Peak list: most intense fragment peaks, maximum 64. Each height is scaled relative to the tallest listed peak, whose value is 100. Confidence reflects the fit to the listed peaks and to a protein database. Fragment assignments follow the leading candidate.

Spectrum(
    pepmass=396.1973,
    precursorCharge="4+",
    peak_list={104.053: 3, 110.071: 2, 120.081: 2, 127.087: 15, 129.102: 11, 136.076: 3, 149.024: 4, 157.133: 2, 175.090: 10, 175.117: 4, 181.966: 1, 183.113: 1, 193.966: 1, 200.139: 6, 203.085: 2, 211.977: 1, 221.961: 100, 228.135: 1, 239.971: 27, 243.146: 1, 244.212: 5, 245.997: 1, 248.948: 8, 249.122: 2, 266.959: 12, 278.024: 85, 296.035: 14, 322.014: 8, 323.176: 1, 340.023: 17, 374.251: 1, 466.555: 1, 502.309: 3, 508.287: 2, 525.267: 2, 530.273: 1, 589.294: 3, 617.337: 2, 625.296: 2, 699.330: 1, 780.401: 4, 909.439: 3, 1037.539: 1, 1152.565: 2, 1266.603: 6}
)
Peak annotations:
m/z 104.053: immonium M
m/z 136.076: immonium Y
m/z 157.133: a2
m/z 175.117: y1
m/z 243.146: y4-NH3 2+
m/z 374.251: y3
m/z 466.555: y11 3+
m/z 502.309: y4
m/z 617.337: y5
m/z 625.296: y10-NH3 2+
m/z 699.330: y11 2+
m/z 780.401: y6
m/z 909.439: y7
m/z 1037.539: y8
m/z 1152.565: y9
m/z 1266.603: y10
Best candidate: IAMNDKEYDQAKR
ID confidence: highly likely
Chemical formula: C66H108N20O23S; Calculated monoisotopic mass: 1580.7617 Da; Stretches of unproven order: I1-A2, A11-K12

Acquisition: Digestion of the proteins employed trypsin. Instrument: Orbitrap Fusion. The peak lists were processed by MaxQuant, which moves fragments of known charge to their 1+ m/z.